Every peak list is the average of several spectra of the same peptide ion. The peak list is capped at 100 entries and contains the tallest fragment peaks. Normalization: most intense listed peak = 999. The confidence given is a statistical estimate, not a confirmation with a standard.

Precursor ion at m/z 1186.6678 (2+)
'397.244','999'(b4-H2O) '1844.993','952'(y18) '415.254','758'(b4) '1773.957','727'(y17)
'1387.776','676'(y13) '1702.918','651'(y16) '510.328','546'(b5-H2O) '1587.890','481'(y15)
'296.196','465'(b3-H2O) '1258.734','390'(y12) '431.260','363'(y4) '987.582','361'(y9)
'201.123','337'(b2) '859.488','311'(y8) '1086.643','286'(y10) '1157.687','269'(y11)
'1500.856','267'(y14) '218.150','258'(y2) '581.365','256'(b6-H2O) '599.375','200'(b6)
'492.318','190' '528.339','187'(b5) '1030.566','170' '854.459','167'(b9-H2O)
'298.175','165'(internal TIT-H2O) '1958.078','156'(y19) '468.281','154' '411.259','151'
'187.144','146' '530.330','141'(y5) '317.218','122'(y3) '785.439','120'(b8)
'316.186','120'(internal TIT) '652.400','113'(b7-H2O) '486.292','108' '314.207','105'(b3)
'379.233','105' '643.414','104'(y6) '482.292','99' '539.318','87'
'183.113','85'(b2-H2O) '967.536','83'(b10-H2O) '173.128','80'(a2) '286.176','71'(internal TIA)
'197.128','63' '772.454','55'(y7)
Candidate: VTITIAADSIETAVKSELVNVAK
Estimated confidence: 99%
Chemical formula: C104H182N26O36; Explained intensity: 90%; Backbone bonds with an ion: 20 of 22; Taxon: Escherichia coli; Order not fixed by the main ion series: V1-T2, A22-K23

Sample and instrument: The sample is from Escherichia coli. Acquired with HCD fragmentation.